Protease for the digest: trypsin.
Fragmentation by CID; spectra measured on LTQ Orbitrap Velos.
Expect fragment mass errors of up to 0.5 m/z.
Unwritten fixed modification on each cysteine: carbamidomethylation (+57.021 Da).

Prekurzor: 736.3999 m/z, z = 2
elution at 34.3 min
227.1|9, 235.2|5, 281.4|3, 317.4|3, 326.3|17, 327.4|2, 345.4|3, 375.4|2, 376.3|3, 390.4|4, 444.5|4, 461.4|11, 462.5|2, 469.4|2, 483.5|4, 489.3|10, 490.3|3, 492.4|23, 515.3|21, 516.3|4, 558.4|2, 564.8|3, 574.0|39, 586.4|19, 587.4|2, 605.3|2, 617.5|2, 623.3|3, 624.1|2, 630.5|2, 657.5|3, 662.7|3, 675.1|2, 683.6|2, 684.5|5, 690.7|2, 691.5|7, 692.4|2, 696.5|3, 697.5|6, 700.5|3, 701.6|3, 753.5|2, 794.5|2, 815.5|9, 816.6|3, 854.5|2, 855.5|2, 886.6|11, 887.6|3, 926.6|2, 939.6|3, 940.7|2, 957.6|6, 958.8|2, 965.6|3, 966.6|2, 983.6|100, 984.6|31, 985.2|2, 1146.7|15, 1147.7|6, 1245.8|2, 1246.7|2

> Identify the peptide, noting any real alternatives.
LLVYPATQAPAGDR, probability 0.99

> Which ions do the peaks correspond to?
* 227.1 = b2
* 326.3 = b3
* 461.4 = a4
* 489.3 = b4
* 490.3 = b4 isotope
* 492.4 = y10 2+
* 515.3 = y5
* 516.3 = y5 isotope
* 574.0 = y11 2+
* 586.4 = y6 or b5
* 623.3 = y12 2+
* 657.5 = b6
* 696.5 = y7-H2O
* 697.5 = y7-NH3
* 815.5 = y8
* 816.6 = y8 isotope
* 886.6 = b8 or y9
* 939.6 = b9-H2O
* 957.6 = b9
* 958.8 = b9 isotope
* 965.6 = y10-H2O
* 983.6 = y10
* 984.6 = y10 isotope
* 1146.7 = y11
* 1147.7 = y11 isotope
* 1245.8 = y12

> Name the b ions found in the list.
b2, b3, b4, b6 and b9.

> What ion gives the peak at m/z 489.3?
At m/z 489.3: b4, corresponding to the first 4 residues (LLVY), charge 1+.

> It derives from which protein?
Protease 1 (P15636, Achromobacter lyticus), residues 123 to 136.